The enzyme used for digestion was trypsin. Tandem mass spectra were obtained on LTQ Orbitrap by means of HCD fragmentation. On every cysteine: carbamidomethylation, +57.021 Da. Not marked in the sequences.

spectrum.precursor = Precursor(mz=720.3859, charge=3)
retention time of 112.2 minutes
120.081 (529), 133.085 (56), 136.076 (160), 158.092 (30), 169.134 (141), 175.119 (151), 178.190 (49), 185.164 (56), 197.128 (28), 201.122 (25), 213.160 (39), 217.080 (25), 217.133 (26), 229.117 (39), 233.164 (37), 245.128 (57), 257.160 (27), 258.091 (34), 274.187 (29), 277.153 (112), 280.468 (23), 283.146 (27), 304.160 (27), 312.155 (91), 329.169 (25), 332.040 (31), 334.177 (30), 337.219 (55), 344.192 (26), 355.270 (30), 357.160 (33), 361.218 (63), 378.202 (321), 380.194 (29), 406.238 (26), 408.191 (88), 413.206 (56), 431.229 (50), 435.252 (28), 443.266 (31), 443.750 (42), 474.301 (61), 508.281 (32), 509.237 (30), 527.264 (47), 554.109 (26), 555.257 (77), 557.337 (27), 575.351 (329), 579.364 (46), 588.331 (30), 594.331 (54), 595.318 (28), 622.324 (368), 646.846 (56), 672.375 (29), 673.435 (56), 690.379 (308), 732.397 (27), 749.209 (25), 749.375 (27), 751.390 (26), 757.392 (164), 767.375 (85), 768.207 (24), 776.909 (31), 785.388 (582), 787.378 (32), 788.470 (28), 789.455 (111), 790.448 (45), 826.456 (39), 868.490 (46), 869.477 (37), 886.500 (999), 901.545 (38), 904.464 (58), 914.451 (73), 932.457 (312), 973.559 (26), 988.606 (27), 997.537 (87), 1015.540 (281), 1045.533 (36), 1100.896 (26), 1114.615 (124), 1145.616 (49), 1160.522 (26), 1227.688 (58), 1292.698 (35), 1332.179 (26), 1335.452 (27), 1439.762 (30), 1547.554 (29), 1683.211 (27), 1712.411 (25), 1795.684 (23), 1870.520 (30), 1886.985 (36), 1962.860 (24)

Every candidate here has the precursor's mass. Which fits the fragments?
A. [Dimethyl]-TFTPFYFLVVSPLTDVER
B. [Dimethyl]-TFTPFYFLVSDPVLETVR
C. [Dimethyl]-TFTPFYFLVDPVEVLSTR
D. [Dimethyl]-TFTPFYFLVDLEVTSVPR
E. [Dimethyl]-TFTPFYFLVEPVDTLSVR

Candidate E, [Dimethyl]-TFTPFYFLVEPVDTLSVR. Matched b and y ions per candidate: 13 for A, 12 for B, 12 for C, 11 for D and 19 for E.

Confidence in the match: 90%
Assigned peaks:
- Imm-F, 120.08
- Imm-Y, 136.08
- y1-17, 158.09
- internal-PV-28, 169.13
- y1, 175.12
- internal-LV-28, 185.16
- internal-PV, 197.13
- internal-LS, 201.12
- internal-LV, 213.16
- internal-DT, 217.08
- internal-PF-28, 217.13
- internal-VE, 229.12
- internal-PF, 245.13
- y2-17, 257.16
- y2, 274.19
- b2, 277.15
- internal-PVD, 312.16
- y3-17, 344.19
- y3, 361.22
- b3, 378.20
- internal-PFY, 408.19
- internal-PVDT, 413.21
- y8^2, 443.75
- y4, 474.30
- y9^2, 508.28
- internal-TPFY, 509.24
- internal-PFYF, 555.26
- y5-18, 557.34
- y5, 575.35
- a5, 594.33
- b5, 622.32
- y6-18, 672.38
- y6, 690.38
- a6, 757.39
- b6-18, 767.38
- b6, 785.39
- y7, 789.46
- y8-18, 868.49
- y8-17, 869.48
- y8, 886.50
- a7, 904.46
- b7-18, 914.45
- b7, 932.46
- y9-18, 997.54
- y9, 1015.54
- b8, 1045.53
- y10, 1114.62
- y11, 1227.69